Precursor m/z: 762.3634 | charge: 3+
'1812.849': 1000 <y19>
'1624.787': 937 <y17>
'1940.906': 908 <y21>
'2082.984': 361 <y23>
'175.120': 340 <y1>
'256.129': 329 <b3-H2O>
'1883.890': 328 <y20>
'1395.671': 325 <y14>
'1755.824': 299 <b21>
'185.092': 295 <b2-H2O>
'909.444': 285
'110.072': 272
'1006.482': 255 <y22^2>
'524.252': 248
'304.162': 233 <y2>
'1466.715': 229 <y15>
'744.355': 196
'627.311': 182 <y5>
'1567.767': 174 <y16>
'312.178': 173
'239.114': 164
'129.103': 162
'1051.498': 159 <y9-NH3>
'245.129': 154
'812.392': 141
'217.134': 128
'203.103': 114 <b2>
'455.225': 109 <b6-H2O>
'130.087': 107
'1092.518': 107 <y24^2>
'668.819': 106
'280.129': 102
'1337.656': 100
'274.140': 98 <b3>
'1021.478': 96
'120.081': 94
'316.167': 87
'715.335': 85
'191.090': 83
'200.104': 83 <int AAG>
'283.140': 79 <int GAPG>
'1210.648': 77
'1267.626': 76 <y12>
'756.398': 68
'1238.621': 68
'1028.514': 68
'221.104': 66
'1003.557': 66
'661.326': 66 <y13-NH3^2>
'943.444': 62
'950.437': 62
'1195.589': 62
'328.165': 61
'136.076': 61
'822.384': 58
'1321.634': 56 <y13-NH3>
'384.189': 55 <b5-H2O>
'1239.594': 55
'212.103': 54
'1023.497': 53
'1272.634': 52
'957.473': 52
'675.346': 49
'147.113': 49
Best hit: TTAAGAGMGTAGAAGAPGMRPPEER
Confidence: high
PTMs: none; Calculated monoisotopic mass: 2284.0688 Da; Error: -0.2 ppm; Matched intensity: 65%; Backbone bonds with an ion: 15 of 24; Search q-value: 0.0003; From protein: PRC-barrel domain protein (SRIMR7_11620, A0ABY3YY85); Residues: 119-143; Organism: Streptomyces rimosus

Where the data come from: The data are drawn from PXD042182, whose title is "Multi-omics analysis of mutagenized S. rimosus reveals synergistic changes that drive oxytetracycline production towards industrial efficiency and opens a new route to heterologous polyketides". The analysed material came from Streptomyces rimosus subsp. rimosus. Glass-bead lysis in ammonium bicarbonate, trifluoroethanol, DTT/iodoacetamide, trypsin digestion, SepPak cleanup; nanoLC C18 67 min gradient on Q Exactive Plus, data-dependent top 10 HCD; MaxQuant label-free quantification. The enzyme used for digestion was trypsin. Multiply charged fragments may be listed at their singly charged m/z, since the data were charge-deconvoluted.